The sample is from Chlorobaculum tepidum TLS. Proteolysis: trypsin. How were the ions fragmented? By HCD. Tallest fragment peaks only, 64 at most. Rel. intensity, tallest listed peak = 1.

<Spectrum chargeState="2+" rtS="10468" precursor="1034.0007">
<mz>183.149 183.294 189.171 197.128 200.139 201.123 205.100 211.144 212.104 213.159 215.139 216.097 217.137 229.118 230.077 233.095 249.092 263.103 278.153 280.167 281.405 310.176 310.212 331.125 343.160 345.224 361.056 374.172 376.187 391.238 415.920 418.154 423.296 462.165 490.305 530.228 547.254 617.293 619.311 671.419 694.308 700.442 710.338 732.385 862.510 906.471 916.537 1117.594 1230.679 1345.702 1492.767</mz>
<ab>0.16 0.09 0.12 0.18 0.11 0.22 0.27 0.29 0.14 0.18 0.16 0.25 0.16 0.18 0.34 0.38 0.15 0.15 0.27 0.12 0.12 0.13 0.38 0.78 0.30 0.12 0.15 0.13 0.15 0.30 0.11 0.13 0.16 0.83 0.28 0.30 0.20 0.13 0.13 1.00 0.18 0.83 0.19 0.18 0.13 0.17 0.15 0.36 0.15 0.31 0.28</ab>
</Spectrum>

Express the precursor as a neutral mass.
Take the m/z, subtract 1.00728, multiply what remains by 2, and you get 2065.987 Da.

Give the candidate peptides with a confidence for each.
MTNDIFDISDNTPLVLMK, 0.90

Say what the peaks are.
m/z 462.165: b4
m/z 700.442: y6
m/z 331.125: internal-TND
m/z 310.212: internal-PLV
m/z 233.095: b2
m/z 1117.594: y10
m/z 1345.702: y12
m/z 343.160: internal-NDI
m/z 391.238: y3
m/z 1492.767: y13
m/z 490.305: y4
m/z 278.153: y2
m/z 205.100: a2
m/z 423.296: internal-PLVL
m/z 376.187: internal-DIF
m/z 1230.679: y11
m/z 418.154: internal-SDNT

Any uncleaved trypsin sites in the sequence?
Zero missed sites.

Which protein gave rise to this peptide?
Cysteine synthase/cystathionine beta-synthase family protein (CT1921, Q8KB68), residues 1 to 18.

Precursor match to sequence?
The calculated m/z equals 1034.0105; accordingly, the error equals -9.5 ppm.

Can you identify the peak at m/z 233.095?
Ion b2 is the peak at m/z 233.095: the first 2 residues (MT), charge 1+.